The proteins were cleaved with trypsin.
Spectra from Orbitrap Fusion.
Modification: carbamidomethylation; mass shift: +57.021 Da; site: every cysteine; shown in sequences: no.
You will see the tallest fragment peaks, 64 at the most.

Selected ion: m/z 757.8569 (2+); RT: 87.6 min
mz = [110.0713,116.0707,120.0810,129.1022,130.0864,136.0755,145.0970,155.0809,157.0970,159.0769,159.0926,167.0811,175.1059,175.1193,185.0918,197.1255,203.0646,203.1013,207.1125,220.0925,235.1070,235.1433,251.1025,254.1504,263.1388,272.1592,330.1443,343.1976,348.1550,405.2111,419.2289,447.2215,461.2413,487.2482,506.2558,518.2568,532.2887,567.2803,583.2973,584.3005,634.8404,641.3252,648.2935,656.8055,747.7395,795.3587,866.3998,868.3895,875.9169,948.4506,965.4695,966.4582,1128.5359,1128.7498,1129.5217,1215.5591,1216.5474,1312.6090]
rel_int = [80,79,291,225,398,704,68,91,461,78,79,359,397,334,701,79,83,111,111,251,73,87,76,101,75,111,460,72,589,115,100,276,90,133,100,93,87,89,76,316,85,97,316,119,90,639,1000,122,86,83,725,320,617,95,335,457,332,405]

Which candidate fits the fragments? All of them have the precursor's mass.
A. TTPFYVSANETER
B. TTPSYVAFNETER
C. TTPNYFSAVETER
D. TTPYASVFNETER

B
b and y ions matched: 8 for A, 11 for B, 6 for C and 8 for D.

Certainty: 99%
Interpreted peaks: y7 at 866.3998; y8 at 965.4695; imm. Y at 136.0755; b2-H2O at 185.0918; y6 at 795.3587; y9 at 1128.5359; int PSY at 348.1550; int PSY-H2O at 330.1443; y10 at 1215.5591; y11 at 1312.6090; a2 at 175.1059; y1 at 175.1193; y5 at 648.2935; imm. F at 120.0810; int PSYV at 447.2215; y11^2 at 656.8055; y3 at 405.2111; a3 at 272.1592; b2 at 203.1013; int PSYVA at 518.2568; int YV-CO at 235.1433; y8-NH3 at 948.4506; int SY at 251.1025; int YV at 263.1388